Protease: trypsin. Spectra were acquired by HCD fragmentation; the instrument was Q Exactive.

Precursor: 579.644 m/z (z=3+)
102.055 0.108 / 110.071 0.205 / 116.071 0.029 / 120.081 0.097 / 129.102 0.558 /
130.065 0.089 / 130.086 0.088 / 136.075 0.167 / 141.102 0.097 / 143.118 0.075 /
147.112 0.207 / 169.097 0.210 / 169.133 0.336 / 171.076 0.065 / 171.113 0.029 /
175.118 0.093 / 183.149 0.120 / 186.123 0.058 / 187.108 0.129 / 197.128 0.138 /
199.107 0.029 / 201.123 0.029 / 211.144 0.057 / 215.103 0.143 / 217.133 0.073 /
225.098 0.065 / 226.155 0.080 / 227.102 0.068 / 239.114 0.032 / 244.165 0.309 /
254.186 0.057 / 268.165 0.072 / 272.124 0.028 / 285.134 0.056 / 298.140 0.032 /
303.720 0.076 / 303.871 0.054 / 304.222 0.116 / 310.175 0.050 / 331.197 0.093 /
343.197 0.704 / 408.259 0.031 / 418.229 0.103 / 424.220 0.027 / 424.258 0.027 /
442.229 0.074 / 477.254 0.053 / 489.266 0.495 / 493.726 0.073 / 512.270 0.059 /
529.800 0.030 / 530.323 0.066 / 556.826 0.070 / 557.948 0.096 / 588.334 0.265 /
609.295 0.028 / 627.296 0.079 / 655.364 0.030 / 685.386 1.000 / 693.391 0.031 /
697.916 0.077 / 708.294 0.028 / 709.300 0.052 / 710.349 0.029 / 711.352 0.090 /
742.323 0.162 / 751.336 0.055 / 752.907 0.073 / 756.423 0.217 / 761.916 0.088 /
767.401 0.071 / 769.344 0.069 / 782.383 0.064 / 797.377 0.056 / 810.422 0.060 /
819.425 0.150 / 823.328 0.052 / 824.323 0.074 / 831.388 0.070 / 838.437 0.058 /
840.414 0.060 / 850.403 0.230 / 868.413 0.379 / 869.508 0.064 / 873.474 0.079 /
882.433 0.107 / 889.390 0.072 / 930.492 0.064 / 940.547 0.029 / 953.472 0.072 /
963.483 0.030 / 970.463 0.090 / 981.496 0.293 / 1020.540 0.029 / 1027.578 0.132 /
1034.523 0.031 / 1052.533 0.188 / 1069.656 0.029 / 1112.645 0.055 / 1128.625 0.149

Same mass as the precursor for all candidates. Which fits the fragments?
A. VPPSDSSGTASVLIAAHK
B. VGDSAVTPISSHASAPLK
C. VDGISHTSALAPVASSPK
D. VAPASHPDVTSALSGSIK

Candidate C, VDGISHTSALAPVASSPK. b and y ions that find a matching peak: 3 for A, 3 for B, 23 for C and 4 for D.

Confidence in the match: very high
Peak identities:
  110.071 H immonium
  129.102 y1-H2O
  130.086 y1-NH3
  141.102 int(AP-CO)
  143.118 int(GI-CO)
  147.112 y1
  169.097 int(AP)
  169.133 int(PV-CO)
  171.113 int(GI)
  187.108 a2
  197.128 int(PV)
  201.123 int(IS)
  215.103 b2
  225.098 int(SH)
  226.155 y2-H2O
  239.114 int(HT)
  244.165 y2
  268.165 int(APV)
  272.124 b3
  331.197 y3
  343.197 y7(2+)
  418.229 y4
  442.229 int(PVASS)
  489.266 y5
  588.334 y6
  609.295 b6
  685.386 y7
  710.349 b7
  752.907 y16-H2O(2+)
  756.423 y8
  761.916 y16(2+)
  797.377 b8
  810.422 y17-H2O(2+)
  819.425 y17(2+)
  840.414 a9
  850.403 b9-H2O
  868.413 b9
  869.508 y9
  940.547 y10
  963.483 b10-H2O
  981.496 b10
  1027.578 y11
  1034.523 b11-H2O
  1052.533 b11
  1128.625 y12